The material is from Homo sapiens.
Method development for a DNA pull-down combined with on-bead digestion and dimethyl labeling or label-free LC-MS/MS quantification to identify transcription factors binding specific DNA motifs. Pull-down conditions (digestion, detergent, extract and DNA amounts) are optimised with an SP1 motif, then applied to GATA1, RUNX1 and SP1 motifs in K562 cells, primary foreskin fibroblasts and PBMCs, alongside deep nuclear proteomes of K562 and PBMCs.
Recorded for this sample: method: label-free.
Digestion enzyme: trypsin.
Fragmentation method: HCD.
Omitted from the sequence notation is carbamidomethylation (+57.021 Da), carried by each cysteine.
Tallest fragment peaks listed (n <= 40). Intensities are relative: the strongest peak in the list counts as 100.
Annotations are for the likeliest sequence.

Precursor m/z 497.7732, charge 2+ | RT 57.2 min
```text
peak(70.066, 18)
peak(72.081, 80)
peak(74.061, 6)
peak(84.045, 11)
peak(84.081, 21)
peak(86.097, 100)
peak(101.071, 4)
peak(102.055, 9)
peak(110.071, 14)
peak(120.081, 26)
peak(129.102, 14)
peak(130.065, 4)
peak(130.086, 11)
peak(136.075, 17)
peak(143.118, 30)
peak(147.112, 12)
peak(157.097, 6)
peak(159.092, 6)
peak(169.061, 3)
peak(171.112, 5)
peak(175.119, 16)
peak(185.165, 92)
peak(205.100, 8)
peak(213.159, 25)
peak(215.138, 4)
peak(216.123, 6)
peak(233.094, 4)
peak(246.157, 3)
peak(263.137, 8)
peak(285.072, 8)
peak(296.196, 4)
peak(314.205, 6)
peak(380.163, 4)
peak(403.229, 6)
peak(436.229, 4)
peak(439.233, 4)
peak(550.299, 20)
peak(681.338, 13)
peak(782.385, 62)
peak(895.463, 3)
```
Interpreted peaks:
175.119 → y1 +R
403.229 → y3 +VQ(deam)
550.299 → y4 +F
681.338 → y5 +M
782.385 → y6 +T
895.463 → y7 +I
213.159 → b2 +VI
314.205 → b3 +T
439.233 → y7-H2O²⁺
296.196 → b3-H2O
185.165 → a2
205.100 → int TM-CO
215.138 → int IT
233.094 → int TM
380.163 → int TMF
72.081 → imm(V)
74.061 → imm(T)
86.097 → imm(L/I)
120.081 → imm(F)
Call: VITMFVQ(deam)R (0.99)
Monoisotopic mass: 993.5317 Da
Precursor mass error: +0.1 ppm
Matched intensity: 69%
Cleavages seen: 6 of 7
Residues whose order the peaks leave open: V6-Q7